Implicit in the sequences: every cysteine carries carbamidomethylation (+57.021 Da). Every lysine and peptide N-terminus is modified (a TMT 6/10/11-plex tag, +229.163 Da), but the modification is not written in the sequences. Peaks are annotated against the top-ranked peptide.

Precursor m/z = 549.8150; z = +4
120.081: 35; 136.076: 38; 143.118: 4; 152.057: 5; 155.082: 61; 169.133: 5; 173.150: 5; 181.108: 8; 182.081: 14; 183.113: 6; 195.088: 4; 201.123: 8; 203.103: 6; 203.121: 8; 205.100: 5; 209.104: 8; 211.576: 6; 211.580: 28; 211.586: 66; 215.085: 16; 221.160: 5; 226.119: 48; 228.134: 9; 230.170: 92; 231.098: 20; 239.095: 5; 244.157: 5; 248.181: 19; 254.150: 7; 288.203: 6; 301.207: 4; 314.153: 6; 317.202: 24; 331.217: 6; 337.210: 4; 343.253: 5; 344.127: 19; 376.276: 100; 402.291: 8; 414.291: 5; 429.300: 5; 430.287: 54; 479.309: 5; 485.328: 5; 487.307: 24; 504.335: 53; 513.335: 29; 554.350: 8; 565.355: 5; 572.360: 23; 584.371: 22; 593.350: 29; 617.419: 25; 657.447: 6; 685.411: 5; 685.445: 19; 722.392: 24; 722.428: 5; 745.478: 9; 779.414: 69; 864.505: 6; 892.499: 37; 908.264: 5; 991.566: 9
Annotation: imm(Y) = 136.076 | int TE-CO = 203.103 | int VQ = 228.134 | cleaved tag = 230.170 | int TE = 231.098 | y2-NH3(2+) = 244.157 | b1 = 317.202 | y1 = 376.276 | a2 = 402.291 | b2 = 430.287 | y2-NH3 = 487.307 | y2 = 504.335 | a3 = 565.355 | b3 = 593.350 | y3 = 617.419 | b4 = 722.392 | y4 = 745.478 | b5 = 779.414 | a6 = 864.505 | b6 = 892.499 | b7 = 991.566
First choice: SLYEGLVMTEVQIQK
Conf.: confident
Modifications: only the fixed ones; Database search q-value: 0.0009; Taxon: Mus musculus; Neutral mass: 2195.231 Da; Stretches of unproven order: M8-V11

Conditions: The sample is from Mus musculus. Conditions of this sample: material: liver. The protease used was trypsin. Note that the instrument was Q Exactive HF.